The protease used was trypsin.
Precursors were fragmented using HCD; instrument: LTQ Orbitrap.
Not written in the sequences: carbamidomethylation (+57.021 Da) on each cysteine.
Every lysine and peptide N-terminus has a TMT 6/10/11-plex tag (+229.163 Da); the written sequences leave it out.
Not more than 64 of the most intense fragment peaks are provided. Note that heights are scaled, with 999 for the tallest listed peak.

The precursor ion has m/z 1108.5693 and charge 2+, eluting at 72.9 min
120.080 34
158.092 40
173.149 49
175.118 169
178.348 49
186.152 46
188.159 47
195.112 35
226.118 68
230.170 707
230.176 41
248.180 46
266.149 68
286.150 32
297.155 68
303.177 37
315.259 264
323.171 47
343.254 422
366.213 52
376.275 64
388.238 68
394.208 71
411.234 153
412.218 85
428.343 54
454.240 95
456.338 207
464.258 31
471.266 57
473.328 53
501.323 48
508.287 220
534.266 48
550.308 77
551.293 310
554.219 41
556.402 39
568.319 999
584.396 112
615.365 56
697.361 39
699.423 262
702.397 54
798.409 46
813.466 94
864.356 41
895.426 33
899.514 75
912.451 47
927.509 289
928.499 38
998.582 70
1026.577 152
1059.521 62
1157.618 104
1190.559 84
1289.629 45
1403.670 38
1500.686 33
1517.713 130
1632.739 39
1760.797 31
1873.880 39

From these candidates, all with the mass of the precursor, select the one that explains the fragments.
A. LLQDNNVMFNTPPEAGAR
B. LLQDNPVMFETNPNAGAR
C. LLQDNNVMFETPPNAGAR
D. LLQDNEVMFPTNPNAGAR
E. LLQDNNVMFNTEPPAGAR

Choice E (LLQDNNVMFNTEPPAGAR).

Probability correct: 0.99
Annotated peaks: Imm-F (120.080), y1-NH3 (158.092), y1 (175.118), int PP (195.112), int PAG (226.118), tag ion (230.170), int PPA (266.149), y3-NH3 (286.150), int PAGA (297.155), y3 (303.177), a1 (315.259), int PPAG (323.171), b1 (343.254), int PPAGA (394.208), a2 (428.343), y5-NH3 (454.240), b2 (456.338), y5 (471.266), y6-NH3 (551.293), a3 (556.402), y6 (568.319), b3 (584.396), y7 (697.361), b4 (699.423), y8 (798.409), b5 (813.466), y9-NH3 (895.426), a6 (899.514), y9 (912.451), b6 (927.509), a7 (998.582), b7 (1026.577), y10 (1059.521), b8 (1157.618), y11 (1190.559), y12 (1289.629), y13 (1403.670), y14-NH3 (1500.686), y14 (1517.713), y15 (1632.739), y16 (1760.797), y17 (1873.880)